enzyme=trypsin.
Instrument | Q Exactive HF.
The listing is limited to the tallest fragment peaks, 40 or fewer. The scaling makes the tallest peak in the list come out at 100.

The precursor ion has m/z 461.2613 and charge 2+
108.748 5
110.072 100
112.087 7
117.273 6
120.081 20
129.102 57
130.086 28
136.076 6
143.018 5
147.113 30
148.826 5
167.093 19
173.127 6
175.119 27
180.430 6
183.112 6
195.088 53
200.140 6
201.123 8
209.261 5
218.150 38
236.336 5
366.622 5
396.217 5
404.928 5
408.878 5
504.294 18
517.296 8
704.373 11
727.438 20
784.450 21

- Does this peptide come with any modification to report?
  No, nothing to report.

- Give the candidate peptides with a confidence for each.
  HGPLVAEAK
Match confidence: 99%

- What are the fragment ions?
  * 110.072 = immonium H
* 129.102 = y1-H2O+
* 130.086 = y1-NH3+
* 147.113 = y1+
* 167.093 = a2+
* 195.088 = b2+
* 200.140 = y2-H2O+
* 201.123 = y2-NH3+
* 218.150 = y2+
* 504.294 = b5+
* 517.296 = y5+
* 704.373 = b7+
* 727.438 = y7+
* 784.450 = y8+

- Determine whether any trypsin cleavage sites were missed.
  Missed cleavages: none.

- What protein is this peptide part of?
  Tenascin-X (TNXB, P22105), residues 1139 to 1147.

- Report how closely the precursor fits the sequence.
  Against the calculated m/z of 461.2613, the error is +0.1 ppm.

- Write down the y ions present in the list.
  y1, y2, y5, y7 and y8.